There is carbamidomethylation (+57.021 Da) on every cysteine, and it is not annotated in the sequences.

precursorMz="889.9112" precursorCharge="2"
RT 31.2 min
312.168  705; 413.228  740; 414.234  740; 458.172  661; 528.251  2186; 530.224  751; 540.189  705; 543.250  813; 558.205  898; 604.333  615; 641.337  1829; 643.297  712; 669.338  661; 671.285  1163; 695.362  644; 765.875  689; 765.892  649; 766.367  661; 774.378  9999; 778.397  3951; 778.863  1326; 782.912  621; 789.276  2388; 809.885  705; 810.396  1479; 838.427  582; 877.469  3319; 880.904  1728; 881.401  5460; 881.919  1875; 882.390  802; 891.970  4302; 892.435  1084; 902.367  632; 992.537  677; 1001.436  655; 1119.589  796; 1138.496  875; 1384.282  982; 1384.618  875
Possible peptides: {"CAPEDSEIVHIDTHR": "99%"}
Elemental formula: C73H115N23O27S
Monoisotopic mass: 1777.8053 Da
Precursor mass error: +1.4 ppm
Share of listed intensity explained: 62%
From protein: Sodefrin repeats A (B3VZZ2)
Protein positions: 468-482
Labelled peaks:
312.168  705 = n/a; 413.228  740 = y3+; 414.234  740 = n/a; 458.172  661 = b4+; 528.251  2186 = y4+; 530.224  751 = n/a; 540.189  705 = n/a; 543.250  813 = n/a; 558.205  898 = PEDSE internal; 604.333  615 = n/a; 641.337  1829 = y5+; 643.297  712 = n/a; 669.338  661 = n/a; 671.285  1163 = n/a; 695.362  644 = n/a; 765.875  689 = y13-NH3++; 765.892  649 = n/a; 766.367  661 = n/a; 774.378  9999 = y13++; 778.397  3951 = y6+; 778.863  1326 = n/a; 782.912  621 = n/a; 789.276  2388 = b7+; 809.885  705 = y14++; 810.396  1479 = n/a; 838.427  582 = n/a; 877.469  3319 = y7+; 880.904  1728 = precursor-H2O++; 881.401  5460 = precursor-NH3++; 881.919  1875 = n/a; 882.390  802 = n/a; 891.970  4302 = n/a; 892.435  1084 = n/a; 902.367  632 = b8+; 992.537  677 = n/a; 1001.436  655 = b9+; 1119.589  796 = y9+; 1138.496  875 = b10+; 1384.282  982 = n/a; 1384.618  875 = n/a

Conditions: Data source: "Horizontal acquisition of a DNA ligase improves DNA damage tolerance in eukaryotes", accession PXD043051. The sample analysed here came from Adineta vaga. The digesting enzyme was trypsin. Acquisition instrument: timsTOF Pro.